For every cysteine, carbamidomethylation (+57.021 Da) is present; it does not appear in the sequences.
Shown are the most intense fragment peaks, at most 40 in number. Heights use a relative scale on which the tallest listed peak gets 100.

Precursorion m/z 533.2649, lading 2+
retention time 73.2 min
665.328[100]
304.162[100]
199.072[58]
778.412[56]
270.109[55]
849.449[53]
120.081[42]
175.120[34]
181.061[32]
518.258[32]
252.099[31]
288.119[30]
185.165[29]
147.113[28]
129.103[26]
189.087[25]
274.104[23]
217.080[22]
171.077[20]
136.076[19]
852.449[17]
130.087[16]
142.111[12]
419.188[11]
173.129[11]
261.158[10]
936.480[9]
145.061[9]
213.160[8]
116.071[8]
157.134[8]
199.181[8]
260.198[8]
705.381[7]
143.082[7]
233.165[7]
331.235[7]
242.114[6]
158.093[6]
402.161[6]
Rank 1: [Acetyl]-SSALFVDER (high, 90%)
Calculated monoisotopic mass: 1064.5138 Da
Bond coverage: 8 of 8
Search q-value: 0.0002
Protein match: Serpin-7 (100272173, C0J8F8)
Location: 113-121
Organism: Bombyx mori
Neutral mass: 1064.515 Da
Fragment matches: 175.120: y1; 304.162: y2; 419.188: y3; 518.258: y4; 665.328: y5; 778.412: y6; 849.449: y7; 936.480: y8; 217.080: b2; 288.119: b3; 158.093: y1-17; 402.161: y3-17; 199.072: b2-18; 270.109: b3-18; 189.087: a2; 233.165: internal LF-28; 261.158: internal LF; 120.081: Imm-F

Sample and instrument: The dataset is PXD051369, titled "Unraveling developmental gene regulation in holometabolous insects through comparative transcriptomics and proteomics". Sample species: Bombyx mori. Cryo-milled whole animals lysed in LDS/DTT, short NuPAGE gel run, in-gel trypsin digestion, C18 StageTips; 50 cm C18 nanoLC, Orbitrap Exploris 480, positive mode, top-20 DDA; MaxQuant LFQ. The sample: material: whole animal; time: pupa, day 3 post-pupation; stage: pupa. Peptides were produced with trypsin as the protease. Instrument: Orbitrap Exploris 480 (fragmentation by HCD).